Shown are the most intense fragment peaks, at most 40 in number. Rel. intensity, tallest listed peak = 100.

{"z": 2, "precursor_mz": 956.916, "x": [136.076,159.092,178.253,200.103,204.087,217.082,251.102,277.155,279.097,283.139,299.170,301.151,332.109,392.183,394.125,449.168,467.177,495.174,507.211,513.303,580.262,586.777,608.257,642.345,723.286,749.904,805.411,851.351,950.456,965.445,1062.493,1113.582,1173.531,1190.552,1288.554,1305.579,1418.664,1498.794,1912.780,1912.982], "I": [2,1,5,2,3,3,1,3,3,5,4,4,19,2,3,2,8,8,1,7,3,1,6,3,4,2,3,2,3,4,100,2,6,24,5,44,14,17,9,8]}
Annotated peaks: 136.076 is imm Y, 217.082 is b2, 251.102 is int(DY-CO), 277.155 is int(YL), 279.097 is int(DY), 299.170 is y2, 332.109 is b3, 392.183 is int(DYL), 394.125 is int(DDY), 467.177 is a4, 495.174 is b4, 507.211 is int(DDYL), 513.303 is y4, 580.262 is a5, 586.777 is y9-H2O^2, 608.257 is b5, 642.345 is y5, 723.286 is b6, 805.411 is y6, 851.351 is b7, 965.445 is y7, 1062.493 is y8, 1173.531 is y9-NH3, 1190.552 is y9, 1288.554 is y10-NH3, 1305.579 is y10, 1418.664 is y11
First choice: TDDYLDQPC(+57.02)YETINR(+10.01) - 99%
Modifications: carbamidomethylation on C9 and a heavy SILAC label on R15 | Protein: Rab GDP dissociation inhibitor beta (GDI2, P50395) | Residues: 194-208 | Residues the ladder does not order: T1-D2, T12-I13, N14-R15

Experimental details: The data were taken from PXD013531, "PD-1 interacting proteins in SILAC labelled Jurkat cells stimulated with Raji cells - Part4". The sample analysed here came from Homo sapiens. Recorded for this sample: strain: Jurkat T cells with heavy-labelled Raji B cells; material: PD-1-OST affinity-purified complexes from cell lysate; extract: Strep-Tactin affinity purification. The peptides come from proteins digested with trypsin. MS instrument: Orbitrap Fusion Lumos. Charge deconvolution was applied to those fragments whose charge was readable.